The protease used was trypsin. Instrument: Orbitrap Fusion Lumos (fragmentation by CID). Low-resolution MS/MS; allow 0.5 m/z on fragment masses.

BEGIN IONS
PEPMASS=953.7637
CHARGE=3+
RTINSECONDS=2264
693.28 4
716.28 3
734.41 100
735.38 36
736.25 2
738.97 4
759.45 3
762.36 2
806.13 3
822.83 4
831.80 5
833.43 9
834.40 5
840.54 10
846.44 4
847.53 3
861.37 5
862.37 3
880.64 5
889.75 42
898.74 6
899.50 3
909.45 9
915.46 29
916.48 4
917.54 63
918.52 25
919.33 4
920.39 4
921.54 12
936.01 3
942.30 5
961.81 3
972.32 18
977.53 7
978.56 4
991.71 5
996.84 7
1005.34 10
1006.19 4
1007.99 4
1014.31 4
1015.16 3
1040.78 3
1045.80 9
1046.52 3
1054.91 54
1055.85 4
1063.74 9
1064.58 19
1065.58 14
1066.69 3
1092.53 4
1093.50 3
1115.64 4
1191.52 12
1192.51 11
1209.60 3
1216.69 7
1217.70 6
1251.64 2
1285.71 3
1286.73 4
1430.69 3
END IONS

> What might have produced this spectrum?
[TMT6plex]-SPSEESAPTTS[Phospho]PESVSGSVPSSGSSGR - probable or [TMT6plex]-SPSEESAPTTSPES[Phospho]VSGSVPSSGSSGR - unlikely
Positional isomers that this scan does not fully resolve.

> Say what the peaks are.
y8 = 734.41 | y8 M+1 = 735.38 | y16++ = 738.97 | b5 = 759.45 | y9 = 833.43 | y9 M+1 = 834.40 | b6 = 846.44 | b15-H2O++ = 889.75 | b7 = 917.54 | b7 M+1 = 918.52 | y20++ = 972.32 | y11 = 977.53 | y11 M+1 = 978.56 | y12-H2O = 1046.52 | b19-H2O++ = 1054.91 | b19++ = 1063.74 | y12 = 1064.58 | y12 M+1 = 1065.58 | b10 = 1216.69 | b10 M+1 = 1217.70 | b11-H3PO4 = 1285.71

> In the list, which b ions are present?
b5, b6, b7, b10 and b19.

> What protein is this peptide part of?
UV excision repair protein RAD23 homolog A (RAD23A, P54725), residues 123 to 149.